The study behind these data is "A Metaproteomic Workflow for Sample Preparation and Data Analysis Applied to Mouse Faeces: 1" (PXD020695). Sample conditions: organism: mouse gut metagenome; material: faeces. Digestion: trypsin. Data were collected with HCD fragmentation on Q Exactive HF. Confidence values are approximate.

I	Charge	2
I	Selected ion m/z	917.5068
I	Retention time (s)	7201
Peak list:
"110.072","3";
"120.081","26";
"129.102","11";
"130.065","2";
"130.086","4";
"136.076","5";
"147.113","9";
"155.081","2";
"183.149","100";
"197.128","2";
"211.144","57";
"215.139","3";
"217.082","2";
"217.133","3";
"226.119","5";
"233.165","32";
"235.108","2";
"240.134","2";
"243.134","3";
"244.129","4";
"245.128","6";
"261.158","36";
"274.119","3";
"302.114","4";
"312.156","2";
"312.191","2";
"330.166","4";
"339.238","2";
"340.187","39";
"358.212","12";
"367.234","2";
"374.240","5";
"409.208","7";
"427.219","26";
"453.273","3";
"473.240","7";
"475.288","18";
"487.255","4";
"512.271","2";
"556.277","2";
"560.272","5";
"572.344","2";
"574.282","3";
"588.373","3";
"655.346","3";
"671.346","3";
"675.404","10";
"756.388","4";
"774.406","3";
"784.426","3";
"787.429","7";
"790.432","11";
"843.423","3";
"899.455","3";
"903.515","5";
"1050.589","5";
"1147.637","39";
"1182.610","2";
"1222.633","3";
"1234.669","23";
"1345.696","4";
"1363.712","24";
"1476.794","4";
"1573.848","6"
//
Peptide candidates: {"IFPIESPFIDSITINK": "near certain"}
Calculated mass: 1832.9924 Da
Bonds covered: 14 of 15
Measured neutral mass: 1832.999 Da
Residues the ladder does not order: I1-F2
Explained peaks:
ion	m/z
imm(F)	120.081
y1-H2O	129.102
y1-NH3	130.086
y1	147.113
int. PI-CO	183.149
int. IT-H2O	197.128
int. PI	211.144
int. IT	215.139
int. ES	217.082
int. FP-CO	217.133
a2	233.165
int. IE	243.134
y2-NH3	244.129
int. FP	245.128
b2	261.158
int. IES-H2O	312.156
int. IES	330.166
int. PIE	340.187
b3	358.212
y3	374.240
int. PIES	427.219
int. PFID	473.240
y4	475.288
int. FPIE	487.255
int. PFIDS	560.272
y5	588.373
y6	675.404
b7	784.426
y14²⁺	787.429
y7	790.432
y8	903.515
y9	1050.589
y10	1147.637
y11	1234.669
y12-H2O	1345.696
y12	1363.712
y13	1476.794
b14	1573.848